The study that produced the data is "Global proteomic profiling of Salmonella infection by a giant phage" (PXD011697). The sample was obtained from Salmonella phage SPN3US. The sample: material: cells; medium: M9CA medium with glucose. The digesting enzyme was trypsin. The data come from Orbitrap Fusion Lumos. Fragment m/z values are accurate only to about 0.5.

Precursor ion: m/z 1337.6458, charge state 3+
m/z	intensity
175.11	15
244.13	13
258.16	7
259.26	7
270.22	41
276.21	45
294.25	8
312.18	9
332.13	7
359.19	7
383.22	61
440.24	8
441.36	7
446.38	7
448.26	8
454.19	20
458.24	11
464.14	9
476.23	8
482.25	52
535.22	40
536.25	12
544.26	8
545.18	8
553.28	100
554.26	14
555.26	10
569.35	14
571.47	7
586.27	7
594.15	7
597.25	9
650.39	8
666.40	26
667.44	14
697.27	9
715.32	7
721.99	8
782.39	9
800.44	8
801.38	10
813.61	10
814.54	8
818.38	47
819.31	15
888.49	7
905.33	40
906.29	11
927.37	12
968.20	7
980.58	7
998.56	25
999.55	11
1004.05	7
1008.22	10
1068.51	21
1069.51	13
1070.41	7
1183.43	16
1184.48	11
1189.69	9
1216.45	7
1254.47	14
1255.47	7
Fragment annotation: 175.11: y_1 +R, 276.21: y_2 +T, 448.26: y_4 +GD, 535.22: y_5 +S, 650.39: y_6 +D, 818.38: y_8 +PA, 905.33: y_9 +S, 1068.51: y_10 +Y, 1183.43: y_11 +D, 1254.47: y_12 +A, 1008.22: y_20^2+, 270.22: b_2 +(+26.02)-DQ, 383.22: b_3 +L, 482.25: b_4 +V, 553.28: b_5 +A, 666.40: b_6 +L, 927.37: b_8 +FN, 998.56: b_9 +A, 258.16: y_2-H2O, 800.44: y_8-H2O, 801.38: y_8-NH3, 980.58: b_9-H2O, 554.26: b_5 isotope, 667.44: b_6 isotope, 819.31: y_8 isotope, 906.29: y_9 isotope, 999.55: b_9 isotope, 1184.48: y_11 isotope, 1255.47: y_12 isotope
Proposed peptides:
1. (+26.02)-DQLVALFNAANSGLSSPLTAADVTFGAVADYSPADSGDTR: highly likely, 90%
Mods: an acetaldehyde adduct on the N-terminus | Calculated monoisotopic mass: 4009.9181 Da | Precursor error: -0.6 ppm | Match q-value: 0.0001 | Protein: Uncharacterized protein (SPN3US_0160, G5DEQ3) | Neutral mass: 4009.916 Da | Order not fixed by the main ion series: D1-Q2, F7-N8, A10-A20, A21-V28, P33-A34, G37-D38